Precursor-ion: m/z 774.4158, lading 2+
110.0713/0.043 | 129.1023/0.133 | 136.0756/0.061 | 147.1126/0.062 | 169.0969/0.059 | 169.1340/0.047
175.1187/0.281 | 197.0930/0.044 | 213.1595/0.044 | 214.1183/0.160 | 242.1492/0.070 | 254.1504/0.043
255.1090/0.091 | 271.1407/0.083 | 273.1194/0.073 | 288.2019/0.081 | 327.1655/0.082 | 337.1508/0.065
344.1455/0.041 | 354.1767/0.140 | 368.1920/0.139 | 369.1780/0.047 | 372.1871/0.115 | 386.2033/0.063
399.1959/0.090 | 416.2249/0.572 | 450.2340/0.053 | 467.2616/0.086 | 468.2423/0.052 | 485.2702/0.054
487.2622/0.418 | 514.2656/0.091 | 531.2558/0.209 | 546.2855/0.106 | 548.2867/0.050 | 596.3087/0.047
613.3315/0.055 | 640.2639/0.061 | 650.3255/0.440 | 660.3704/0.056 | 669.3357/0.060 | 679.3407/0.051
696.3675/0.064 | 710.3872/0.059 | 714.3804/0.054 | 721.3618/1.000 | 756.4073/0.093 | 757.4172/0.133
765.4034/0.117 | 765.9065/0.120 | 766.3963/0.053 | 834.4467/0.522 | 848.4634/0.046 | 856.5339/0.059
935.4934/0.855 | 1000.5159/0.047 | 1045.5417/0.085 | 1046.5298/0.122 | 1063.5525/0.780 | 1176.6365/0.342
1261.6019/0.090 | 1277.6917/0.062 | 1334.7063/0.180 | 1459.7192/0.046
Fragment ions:
m/z 175.1187: y1 +R
m/z 416.2249: y4 +PGS
m/z 487.2622: y5 +A
m/z 650.3255: y6 +Y
m/z 721.3618: y7 +A
m/z 834.4467: y8 +I
m/z 935.4934: y9 +T
m/z 1063.5525: y10 +Q
m/z 1176.6365: y11 +L
m/z 1277.6917: y12 +T
m/z 1334.7063: y13 +G
m/z 214.1183: b2 +VN
m/z 271.1407: b3 +G
m/z 372.1871: b4 +T
m/z 485.2702: b5 +L
m/z 613.3315: b6 +Q
m/z 714.3804: b7 +T
m/z 399.1959: y4-NH3
m/z 1045.5417: y10-H2O
m/z 1046.5298: y10-NH3
m/z 197.0930: b2-NH3
m/z 354.1767: b4-H2O
m/z 467.2616: b5-H2O
m/z 596.3087: b6-NH3
m/z 696.3675: b7-H2O
m/z 765.4034: parent-H2O++
m/z 169.0969: internal AP
m/z 242.1492: internal LQ
m/z 255.1090: internal NGT-H2O
m/z 273.1194: internal NGT
m/z 386.2033: internal NGTL
m/z 136.0756: imm(Y)
m/z 765.9065: parent-H2O++ isotope
Best match: VNGTLQTIAYAPGSR
Match probability: 99%
Lower-ranked matches: none found
PTMs: none; Monoisotopic mass: 1546.8104 Da; Matched intensity: 77%; Precursor neutral mass: 1546.817 Da; Residues whose order the peaks leave open: V1-N2, P12-S14

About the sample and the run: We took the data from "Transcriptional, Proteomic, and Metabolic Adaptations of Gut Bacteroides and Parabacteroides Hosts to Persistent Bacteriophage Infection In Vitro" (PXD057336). Proteolysis was carried out with trypsin. MS2 spectra: HCD, acquired on Orbitrap Exploris 480.